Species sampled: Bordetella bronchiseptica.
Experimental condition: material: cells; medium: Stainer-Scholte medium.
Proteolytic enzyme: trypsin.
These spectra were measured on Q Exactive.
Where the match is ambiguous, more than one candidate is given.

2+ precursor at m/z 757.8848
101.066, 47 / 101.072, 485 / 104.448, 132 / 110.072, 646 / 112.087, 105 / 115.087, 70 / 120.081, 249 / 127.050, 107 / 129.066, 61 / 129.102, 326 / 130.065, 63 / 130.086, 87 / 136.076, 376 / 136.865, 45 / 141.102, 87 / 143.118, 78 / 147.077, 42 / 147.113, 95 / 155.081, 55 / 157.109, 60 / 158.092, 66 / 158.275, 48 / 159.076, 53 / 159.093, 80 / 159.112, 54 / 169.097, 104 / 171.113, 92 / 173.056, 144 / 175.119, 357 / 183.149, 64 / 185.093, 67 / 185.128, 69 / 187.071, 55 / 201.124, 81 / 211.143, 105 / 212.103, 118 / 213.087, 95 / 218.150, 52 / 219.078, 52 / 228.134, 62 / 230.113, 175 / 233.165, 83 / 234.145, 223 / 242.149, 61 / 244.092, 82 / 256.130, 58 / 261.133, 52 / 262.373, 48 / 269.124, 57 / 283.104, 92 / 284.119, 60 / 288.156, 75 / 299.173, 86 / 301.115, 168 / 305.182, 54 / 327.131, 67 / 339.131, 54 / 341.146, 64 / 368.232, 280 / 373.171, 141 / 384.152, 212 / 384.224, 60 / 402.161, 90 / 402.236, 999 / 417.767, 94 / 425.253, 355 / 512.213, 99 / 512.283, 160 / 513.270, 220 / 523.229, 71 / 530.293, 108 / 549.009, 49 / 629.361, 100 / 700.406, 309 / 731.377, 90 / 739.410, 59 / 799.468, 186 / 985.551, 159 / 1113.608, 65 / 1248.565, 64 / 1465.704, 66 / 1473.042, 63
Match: GDQTQWVAVQPASK
Estimated confidence: very strong
Competing matches: none
Mods: none | Molecular formula: C66H103N19O22 | Theoretical neutral mass: 1513.7525 Da | Matched intensity: 41% | Bond coverage: 11 of 13 | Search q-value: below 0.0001 | Taxon: Bordetella bronchiseptica | Neutral mass: 1513.755 Da | Order not shown by the fragments: G1-D2, V7-A8
Assignments: 101.072 [imm. Q], 129.102 [y1-H2O], 130.086 [y1-NH3], 147.113 [y1], 159.093 [imm. W], 173.056 [b2], 234.145 [y2], 256.130 [int PAS], 283.104 [b3-H2O], 288.156 [y3-NH3], 299.173 [int AVQ], 301.115 [b3], 305.182 [y3], 384.152 [b4-H2O], 384.224 [y4-H2O], 402.161 [b4], 402.236 [y4], 512.213 [b5-H2O], 512.283 [y5-H2O], 513.270 [y5-NH3], 530.293 [y5], 629.361 [y6], 799.468 [y8], 985.551 [y9], 1113.608 [y10]